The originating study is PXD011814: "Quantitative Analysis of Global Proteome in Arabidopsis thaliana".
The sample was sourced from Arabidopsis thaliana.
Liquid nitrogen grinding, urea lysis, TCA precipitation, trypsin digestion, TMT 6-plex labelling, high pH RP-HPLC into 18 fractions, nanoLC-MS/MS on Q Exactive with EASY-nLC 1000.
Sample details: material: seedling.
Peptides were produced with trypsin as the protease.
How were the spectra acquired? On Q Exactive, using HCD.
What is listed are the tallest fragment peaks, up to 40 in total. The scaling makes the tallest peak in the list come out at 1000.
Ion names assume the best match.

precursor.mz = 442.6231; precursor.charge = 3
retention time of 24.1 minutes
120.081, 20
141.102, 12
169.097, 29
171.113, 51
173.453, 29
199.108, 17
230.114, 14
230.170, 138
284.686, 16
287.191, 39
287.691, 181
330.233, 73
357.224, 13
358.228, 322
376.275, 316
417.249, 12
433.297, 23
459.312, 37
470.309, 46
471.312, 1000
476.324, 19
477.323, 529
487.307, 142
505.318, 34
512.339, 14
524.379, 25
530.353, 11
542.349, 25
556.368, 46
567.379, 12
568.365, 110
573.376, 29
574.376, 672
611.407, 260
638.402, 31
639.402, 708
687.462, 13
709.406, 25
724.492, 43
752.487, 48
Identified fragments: b3 = 471.31 | b5 = 639.40 | y3 = 574.38 | y2 = 477.32 | b2 = 358.23 | y1 = 376.28 | a5 = 611.41 | y3++ = 287.69 | intact tag = 230.17 | b4 = 568.37 | a2 = 330.23 | int. PT-CO = 171.11 | b6 = 752.49 | y3-H2O = 556.37 | a6 = 724.49 | b1 = 287.19 | y2-H2O = 459.31 | int. PA = 169.10 | int. PT = 199.11 | y4 = 687.46 | int. PA-CO = 141.10
Proposed sequence: (tmt)-GAIPALPTK(tmt)
Reliability: confident, 99%
Modifications: a TMT 6/10/11-plex tag on the N-terminus and a TMT 6/10/11-plex tag on K9 | Calculated mass: 1324.8484 Da | Precursor mass error: -0.7 ppm | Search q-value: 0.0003 | Residues the ladder does not order: none